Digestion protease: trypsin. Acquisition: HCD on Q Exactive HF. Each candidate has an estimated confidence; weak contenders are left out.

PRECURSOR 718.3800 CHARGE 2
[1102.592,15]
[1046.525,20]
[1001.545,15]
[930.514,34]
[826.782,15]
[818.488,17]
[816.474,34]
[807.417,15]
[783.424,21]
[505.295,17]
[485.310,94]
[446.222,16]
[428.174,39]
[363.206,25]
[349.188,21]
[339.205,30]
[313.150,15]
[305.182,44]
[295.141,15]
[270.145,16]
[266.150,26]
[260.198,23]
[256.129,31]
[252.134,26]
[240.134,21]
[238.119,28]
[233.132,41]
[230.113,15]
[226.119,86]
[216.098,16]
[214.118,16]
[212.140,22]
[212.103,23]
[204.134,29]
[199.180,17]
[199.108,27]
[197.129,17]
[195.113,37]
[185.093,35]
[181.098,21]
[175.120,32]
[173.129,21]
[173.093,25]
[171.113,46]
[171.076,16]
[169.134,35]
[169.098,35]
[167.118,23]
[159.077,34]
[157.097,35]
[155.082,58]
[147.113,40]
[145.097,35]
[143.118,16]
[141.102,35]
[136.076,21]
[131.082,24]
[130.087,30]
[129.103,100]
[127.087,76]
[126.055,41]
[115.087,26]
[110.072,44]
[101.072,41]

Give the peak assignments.
147.11: y_1 | 204.13: y_2 | 305.18: y_3 | 505.30: y_5 | 157.10: b_2 | 214.12: b_3 | 130.09: y_1-NH3 | 930.51: y_9-NH3 | 129.10: a_2 | 101.07: Q immonium

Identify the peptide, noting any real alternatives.
VGGM(+15.99)QETVLTVTGK
Confidence in the match: confident, 99%

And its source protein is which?
Gelsolin-like domain-containing protein (SVIL, A0ABI7ZHG3), residues 1303 to 1316.